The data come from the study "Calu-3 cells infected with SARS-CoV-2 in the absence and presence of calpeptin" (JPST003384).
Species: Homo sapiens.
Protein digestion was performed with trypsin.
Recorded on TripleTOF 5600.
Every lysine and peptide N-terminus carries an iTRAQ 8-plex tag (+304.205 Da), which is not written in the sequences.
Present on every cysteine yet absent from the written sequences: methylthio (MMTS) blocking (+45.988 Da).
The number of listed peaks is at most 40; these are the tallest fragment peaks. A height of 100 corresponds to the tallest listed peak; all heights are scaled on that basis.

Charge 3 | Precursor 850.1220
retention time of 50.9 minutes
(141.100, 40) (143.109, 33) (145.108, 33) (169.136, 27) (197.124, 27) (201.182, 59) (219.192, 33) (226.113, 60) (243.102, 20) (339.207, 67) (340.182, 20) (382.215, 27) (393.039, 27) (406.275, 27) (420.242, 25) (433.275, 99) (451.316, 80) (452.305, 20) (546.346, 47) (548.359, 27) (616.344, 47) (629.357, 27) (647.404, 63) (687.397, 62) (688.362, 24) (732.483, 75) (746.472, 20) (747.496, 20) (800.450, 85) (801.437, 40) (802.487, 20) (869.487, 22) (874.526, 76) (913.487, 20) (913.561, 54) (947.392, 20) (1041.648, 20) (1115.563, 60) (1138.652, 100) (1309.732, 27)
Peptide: QLTVQM[+15.9949]M[+15.9949]QNPQILAALQER
Posterior probability: 99%
Modifications: oxidation on M6 and oxidation on M7 | Formula: C101[13C]7H186N31[15N]O34S2 | Calculated monoisotopic mass: 2547.3456 Da | Mass error: -0.6 ppm | Share of listed intensity explained: 35% | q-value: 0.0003 | Observed mass: 2547.344 Da
Peak identities: b_1 = 433.275, b_2 = 546.346, y_5 = 616.344, b_3 = 647.404, b_4 = 746.472, y_7 = 800.450, b_5 = 874.526, y_8 = 913.561, y_10 = 1138.652